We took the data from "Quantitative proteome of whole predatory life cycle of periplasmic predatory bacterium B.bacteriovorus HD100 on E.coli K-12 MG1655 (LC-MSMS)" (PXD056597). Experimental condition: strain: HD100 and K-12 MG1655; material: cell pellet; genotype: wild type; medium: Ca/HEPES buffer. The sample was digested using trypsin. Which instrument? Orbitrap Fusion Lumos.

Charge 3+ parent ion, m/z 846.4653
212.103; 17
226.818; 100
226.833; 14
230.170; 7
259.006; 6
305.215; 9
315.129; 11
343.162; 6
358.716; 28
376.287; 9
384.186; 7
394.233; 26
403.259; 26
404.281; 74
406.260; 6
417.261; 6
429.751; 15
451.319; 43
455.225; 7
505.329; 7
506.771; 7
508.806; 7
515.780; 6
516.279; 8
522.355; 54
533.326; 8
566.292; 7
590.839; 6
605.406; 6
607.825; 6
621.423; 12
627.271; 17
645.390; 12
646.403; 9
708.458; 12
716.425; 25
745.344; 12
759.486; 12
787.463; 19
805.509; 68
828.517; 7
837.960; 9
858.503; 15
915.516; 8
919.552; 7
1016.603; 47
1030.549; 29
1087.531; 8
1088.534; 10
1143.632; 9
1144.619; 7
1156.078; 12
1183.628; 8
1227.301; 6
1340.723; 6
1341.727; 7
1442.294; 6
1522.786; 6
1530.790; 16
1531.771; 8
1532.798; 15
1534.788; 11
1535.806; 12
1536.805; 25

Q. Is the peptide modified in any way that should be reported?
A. Yes, a TMTpro tag on the N-terminus and a TMTpro tag on K21.

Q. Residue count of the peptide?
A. Residue count: 21.

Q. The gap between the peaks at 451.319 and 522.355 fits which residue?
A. Gap: 71.036 | Match: alanine (A) | Residue mass: 71.037

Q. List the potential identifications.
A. (+304.21)-VPSGAAAGDLGGTYPNPSVAK(+304.21)
Posterior probability: 99%

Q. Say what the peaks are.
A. 212.103 (int PN), 305.215 (whole tag), 315.129 (int AAGD), 343.162 (int GDLG), 376.287 (a1), 384.186 (int PSGAA), 403.259 (y5(2+)), 404.281 (b1), 451.319 (y1), 455.225 (int PSGAAA), 505.329 (y2-NH3), 508.806 (y7(2+)), 522.355 (y2), 566.292 (int PNPSVA), 621.423 (y3), 645.390 (b4), 708.458 (y4), 716.425 (b5), 787.463 (b6), 805.509 (y5), 858.503 (b7), 915.516 (b8), 919.552 (y6), 1016.603 (y7), 1030.549 (b9), 1143.632 (b10), 1340.723 (b13-H2O), 1341.727 (b13-H2O 13C)

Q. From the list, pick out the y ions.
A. y1, y2, y3, y4, y5, y6 and y7.

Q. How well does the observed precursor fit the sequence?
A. Referenced to the computed m/z of 846.4667, the error is -1.6 ppm.

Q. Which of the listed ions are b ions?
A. b1, b4, b5, b6, b7, b8, b9 and b10.